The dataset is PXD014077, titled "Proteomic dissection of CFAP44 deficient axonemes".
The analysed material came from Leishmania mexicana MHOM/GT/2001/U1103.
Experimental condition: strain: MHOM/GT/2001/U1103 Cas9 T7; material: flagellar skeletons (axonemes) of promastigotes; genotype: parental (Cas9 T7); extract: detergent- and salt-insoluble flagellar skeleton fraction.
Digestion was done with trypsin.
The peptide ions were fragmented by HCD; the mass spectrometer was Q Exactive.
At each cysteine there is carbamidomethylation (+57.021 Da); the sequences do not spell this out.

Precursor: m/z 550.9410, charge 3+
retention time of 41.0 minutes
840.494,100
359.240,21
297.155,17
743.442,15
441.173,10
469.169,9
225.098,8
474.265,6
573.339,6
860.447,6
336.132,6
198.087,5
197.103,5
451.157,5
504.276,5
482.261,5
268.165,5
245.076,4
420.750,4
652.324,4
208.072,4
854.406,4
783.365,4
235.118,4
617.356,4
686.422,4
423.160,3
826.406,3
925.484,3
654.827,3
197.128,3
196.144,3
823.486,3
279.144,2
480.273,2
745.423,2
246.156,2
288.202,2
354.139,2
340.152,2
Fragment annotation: {"246.156": "y2 +AR", "359.240": "y3 +L", "474.265": "y4 +D", "573.339": "y5 +V", "686.422": "y6 +L", "743.442": "y7 +G", "840.494": "y8 +P", "420.750": "y8++", "654.827": "y12++", "480.273": "y9-H2O++", "197.103": "internal SH-CO", "225.098": "internal SH", "235.118": "internal HP", "245.076": "internal DE", "268.165": "internal PGL", "336.132": "internal ESH-H2O", "354.139": "internal ESH", "469.169": "internal DESH", "482.261": "internal PGLVD"}
Candidate: EGGVDESHPGLVDLAR
Match confidence: 0.99
Modified residues: none
Calculated mass: 1649.8009 Da
Share of listed intensity explained: 69%
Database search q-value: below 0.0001
Protein match: Uncharacterized protein (LMXM_08_29_1000, E9ALX2)
Taxon: Leishmania mexicana
Observed mass: 1649.801 Da
Order taken from the database: E1-V4, D5-H8, A15-R16